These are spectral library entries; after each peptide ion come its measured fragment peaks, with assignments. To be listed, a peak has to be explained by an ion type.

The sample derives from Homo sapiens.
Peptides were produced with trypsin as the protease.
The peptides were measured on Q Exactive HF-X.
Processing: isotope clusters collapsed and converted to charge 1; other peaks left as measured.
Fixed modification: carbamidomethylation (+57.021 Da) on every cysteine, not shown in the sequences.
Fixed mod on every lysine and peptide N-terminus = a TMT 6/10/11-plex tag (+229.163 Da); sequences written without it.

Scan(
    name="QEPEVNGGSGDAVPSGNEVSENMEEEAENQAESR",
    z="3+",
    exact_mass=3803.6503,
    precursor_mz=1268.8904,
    peaks=[
    (175.1193, 18.1, "y1"),
    (230.1708, 13.3, "tag ion"),
    (244.0934, 12.5, "int NE"),
    (260.0890, 13.6, "int SGD"),
    (262.1518, 53.7, "y2"),
    (356.1572, 26.1, "int PSGN"),
    (358.2295, 31.8, "b1"),
    (391.1944, 20.2, "y3"),
    (459.2774, 13.9, "a2"),
    (462.2319, 28.1, "y4"),
    (485.2001, 43.6, "int PSGNE"),
    (487.2724, 100.0, "b2"),
    (584.2689, 21.6, "int PSGNEV"),
    (590.2906, 15.1, "y5"),
    (704.3340, 38.5, "y6"),
    (713.3685, 69.6, "b4"),
    (784.4427, 16.0, "a5"),
    (812.4371, 71.6, "b5"),
    (833.3772, 22.8, "y7"),
    (904.4143, 39.1, "y8"),
    (926.4806, 45.5, "b6"),
    (983.5024, 30.1, "b7"),
    (1033.4569, 23.4, "y9"),
    (1040.5234, 18.6, "b8"),
    (1110.5365, 13.7, "b9-NH3"),
    (1162.5002, 27.0, "y10"),
    (1281.5905, 18.4, "b11-H2O"),
    (1291.5424, 23.4, "y11"),
    (1299.6044, 52.9, "b11"),
    (1370.6412, 63.3, "b12"),
    (1422.5804, 14.6, "y12"),
    (1441.7151, 16.8, "a13"),
    (1469.7094, 55.9, "b13"),
    (1536.6254, 18.9, "y13"),
    (1752.7014, 29.7, "y15"),
    (2335.9619, 13.4, "y21")
]
)
Confidence: 99%

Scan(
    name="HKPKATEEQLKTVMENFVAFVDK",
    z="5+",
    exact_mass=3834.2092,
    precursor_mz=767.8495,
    peaks=[
    (110.0716, 16.4, "Imm-H"),
    (120.0811, 74.0, "Imm-F"),
    (230.1710, 41.1, "tag ion"),
    (376.2769, 40.8, "y1"),
    (491.3043, 40.8, "y2"),
    (590.3730, 19.1, "y3"),
    (724.4891, 5.6, "b2"),
    (737.4417, 15.1, "y4"),
    (808.4798, 21.5, "y5"),
    (1608.9716, 4.2, "b8"),
    (1737.0315, 4.8, "b9"),
    (2207.3765, 13.4, "b11"),
    (2290.4126, 4.5, "b12-H2O"),
    (2308.4241, 24.2, "b12"),
    (2379.4976, 7.4, "a13"),
    (2389.4805, 6.6, "b13-H2O"),
    (2407.4937, 33.9, "b13"),
    (2538.5356, 24.2, "b14"),
    (2667.5776, 39.7, "b15"),
    (2753.6267, 12.0, "a16"),
    (2764.6035, 10.0, "b16-NH3"),
    (2781.6204, 100.0, "b16"),
    (2900.6953, 18.3, "a17"),
    (2928.6887, 25.9, "b17"),
    (3027.7581, 6.8, "b18"),
    (3098.7983, 4.4, "b19")
]
)
Confidence: 99%

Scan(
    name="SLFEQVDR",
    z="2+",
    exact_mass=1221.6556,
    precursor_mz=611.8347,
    peaks=[
    (101.0711, 8.1, "Imm-Q"),
    (102.0551, 6.8, "Imm-E"),
    (112.0871, 8.7, "Imm-R-NH3"),
    (120.0810, 17.4, "Imm-F"),
    (158.0927, 12.6, "y1-NH3"),
    (175.1194, 78.8, "y1"),
    (230.1708, 100.0, "tag ion"),
    (273.1199, 7.7, "y2-NH3"),
    (289.2078, 6.4, "a1"),
    (317.2029, 16.8, "b1"),
    (402.2921, 5.6, "a2"),
    (430.2872, 15.9, "b2"),
    (517.2739, 8.0, "y4"),
    (577.3563, 18.7, "b3"),
    (706.3986, 19.3, "b4"),
    (834.4572, 11.1, "b5"),
    (1222.6648, 47.3, "precursor")
]
)
Confidence: 99%

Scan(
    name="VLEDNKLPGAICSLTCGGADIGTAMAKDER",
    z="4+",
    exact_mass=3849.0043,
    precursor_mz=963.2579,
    peaks=[
    (133.0433, 6.1, "Imm-C(cam)"),
    (175.1195, 21.0, "y1"),
    (226.1193, 10.6, "int PGA"),
    (230.1709, 47.4, "tag ion"),
    (301.2446, 11.8, "a1"),
    (304.1625, 80.5, "y2"),
    (329.2396, 20.1, "b1"),
    (442.3239, 7.5, "b2"),
    (686.3943, 20.5, "b4"),
    (1049.5649, 6.7, "y7"),
    (1129.7017, 14.1, "a6"),
    (1157.6967, 49.8, "b6"),
    (1207.6340, 25.0, "y9"),
    (1242.7858, 28.6, "a7"),
    (1270.7811, 78.2, "b7"),
    (1320.7178, 47.9, "y10"),
    (1424.8562, 15.0, "b9"),
    (1435.7438, 8.5, "y11"),
    (1467.8986, 10.1, "a10"),
    (1495.8933, 36.2, "b10"),
    (1563.7997, 6.3, "y13"),
    (1608.9785, 24.2, "b11"),
    (1620.8245, 12.0, "y14"),
    (1769.0092, 12.1, "b12"),
    (1780.8567, 11.6, "y15"),
    (1838.0288, 8.5, "b13-H2O"),
    (1856.0428, 17.4, "b13"),
    (1881.9069, 12.5, "y16"),
    (1969.1248, 9.2, "b14"),
    (2070.1753, 8.5, "b15"),
    (2082.0190, 6.6, "y18"),
    (2242.0508, 8.9, "y19"),
    (2530.3091, 10.7, "b20"),
    (2580.2471, 21.4, "y23"),
    (3164.6357, 7.6, "y26"),
    (3546.8708, 9.4, "b28"),
    (3850.0210, 100.0, "precursor")
]
)
Confidence: 99%

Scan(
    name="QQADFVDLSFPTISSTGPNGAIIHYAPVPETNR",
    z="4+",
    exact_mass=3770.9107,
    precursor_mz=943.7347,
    peaks=[
    (110.0715, 16.5, "Imm-H"),
    (120.0810, 100.0, "Imm-F"),
    (171.1132, 16.1, "int PT-CO"),
    (175.1194, 13.9, "y1"),
    (181.0976, 29.9, "int PT-H2O"),
    (199.1083, 26.2, "int PT"),
    (201.1239, 16.9, "int LS"),
    (215.1033, 7.2, "int VD"),
    (230.1709, 21.5, "tag ion"),
    (294.1821, 11.1, "int PVP"),
    (340.1628, 7.0, "int PNGA"),
    (358.2298, 13.0, "b1"),
    (390.2106, 11.0, "y3"),
    (399.2249, 7.2, "int PTIS"),
    (486.2886, 16.7, "b2"),
    (557.3258, 15.3, "b3"),
    (599.2797, 8.0, "y5-NH3"),
    (616.3066, 36.5, "y5"),
    (672.3533, 83.0, "b4"),
    (791.4276, 7.5, "a5"),
    (812.4288, 50.4, "y7"),
    (819.4224, 74.7, "b5"),
    (883.4659, 38.1, "y8"),
    (918.4916, 42.9, "b6"),
    (1033.5183, 68.6, "b7"),
    (1046.5298, 33.2, "y9"),
    (1146.6027, 13.5, "b8"),
    (1183.5891, 41.5, "y10"),
    (1215.6241, 37.3, "b9-H2O"),
    (1233.6342, 14.6, "b9"),
    (1296.6721, 22.4, "y11"),
    (1362.6917, 9.6, "b10-H2O"),
    (1380.7032, 6.9, "b10"),
    (1409.7555, 8.7, "y12"),
    (1748.9128, 12.9, "y16"),
    (1805.9340, 15.5, "y17"),
    (2081.0474, 11.4, "y20"),
    (2392.2314, 9.7, "y23")
]
)
Confidence: 99%